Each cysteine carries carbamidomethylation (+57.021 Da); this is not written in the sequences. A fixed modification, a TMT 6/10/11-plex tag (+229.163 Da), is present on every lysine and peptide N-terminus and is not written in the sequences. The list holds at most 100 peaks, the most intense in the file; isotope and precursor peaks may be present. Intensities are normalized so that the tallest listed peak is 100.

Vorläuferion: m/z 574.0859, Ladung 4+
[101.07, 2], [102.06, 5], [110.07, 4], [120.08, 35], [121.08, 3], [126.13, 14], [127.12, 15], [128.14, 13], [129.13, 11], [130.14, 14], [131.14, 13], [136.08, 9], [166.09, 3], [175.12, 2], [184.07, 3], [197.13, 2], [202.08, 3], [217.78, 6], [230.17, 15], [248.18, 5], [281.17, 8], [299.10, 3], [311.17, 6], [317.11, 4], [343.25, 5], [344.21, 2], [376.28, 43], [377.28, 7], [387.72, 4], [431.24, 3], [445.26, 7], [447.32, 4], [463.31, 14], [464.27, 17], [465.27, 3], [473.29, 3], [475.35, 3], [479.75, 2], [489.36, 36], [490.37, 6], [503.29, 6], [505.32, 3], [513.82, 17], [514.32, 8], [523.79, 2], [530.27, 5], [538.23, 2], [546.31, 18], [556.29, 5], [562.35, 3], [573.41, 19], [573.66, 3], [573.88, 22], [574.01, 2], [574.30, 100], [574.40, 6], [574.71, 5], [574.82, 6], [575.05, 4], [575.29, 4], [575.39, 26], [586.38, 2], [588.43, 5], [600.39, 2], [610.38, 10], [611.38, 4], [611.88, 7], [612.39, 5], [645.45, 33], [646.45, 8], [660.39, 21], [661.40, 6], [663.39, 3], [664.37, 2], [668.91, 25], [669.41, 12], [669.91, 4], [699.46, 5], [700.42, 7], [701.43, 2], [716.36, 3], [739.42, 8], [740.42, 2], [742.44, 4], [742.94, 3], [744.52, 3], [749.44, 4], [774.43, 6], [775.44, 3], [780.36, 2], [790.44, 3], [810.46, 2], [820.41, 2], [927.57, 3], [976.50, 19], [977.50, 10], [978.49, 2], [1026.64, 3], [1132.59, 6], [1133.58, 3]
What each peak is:
m/z 376.28: y1+ +K
m/z 463.31: y2+ +S
m/z 610.38: y3+ +F
m/z 739.42: y4+ +E
m/z 810.46: y5+ +A
m/z 927.57: b4+
m/z 1026.64: b5+ +V
m/z 513.82: b5++
m/z 562.35: b6++ +P
m/z 611.88: b7++ +V
m/z 668.91: b8++ +N
m/z 742.44: b9++ +F
m/z 660.39: b8-NH3++
m/z 311.17: int PVN
m/z 102.06: imm(E)
m/z 120.08: imm(F)
m/z 230.17: whole tag
m/z 126.13: reporter
m/z 127.12: reporter
m/z 128.14: reporter
m/z 129.13: reporter
m/z 130.14: reporter
m/z 131.14: reporter
m/z 121.08: imm(F) M+1
m/z 377.28: y1+ M+1
m/z 514.32: b5++ M+1
m/z 611.38: y3+ M+1
m/z 612.39: b7++ M+1
m/z 669.41: b8++ M+1
m/z 669.91: b8++ M+2
m/z 740.42: y4+ M+1
m/z 742.94: b9++ M+1
Candidates, best first:
#1 KNPEVPVNFAEFSK (near certain)
Monoisotopic mass: 2292.3087 Da
Precursor error: +2.5 ppm
Intensity explained: 40%
Bond coverage: 10 of 13
Observed mass: 2292.314 Da
Residues whose order the peaks leave open: K1-E4
Probable co-eluting peptide: SFPVNSDVGVLK/3 at m/z 574.01, with b2+ 464.27, y2+ 489.36, y3+ 588.43, y4+ 645.45, y5+ 744.52, b5+ 774.43, b7+ 976.50, b9+ 1132.59

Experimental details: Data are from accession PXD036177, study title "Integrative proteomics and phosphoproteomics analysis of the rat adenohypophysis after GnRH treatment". The biological source of the sample is Rattus norvegicus. Recorded for this sample: material: adenohypophysis; multiplexed conditions: negative control and GnRH (gonadorelin) treated. Protein digestion was performed with trypsin. Precursors were fragmented using HCD; instrument: Q Exactive HF.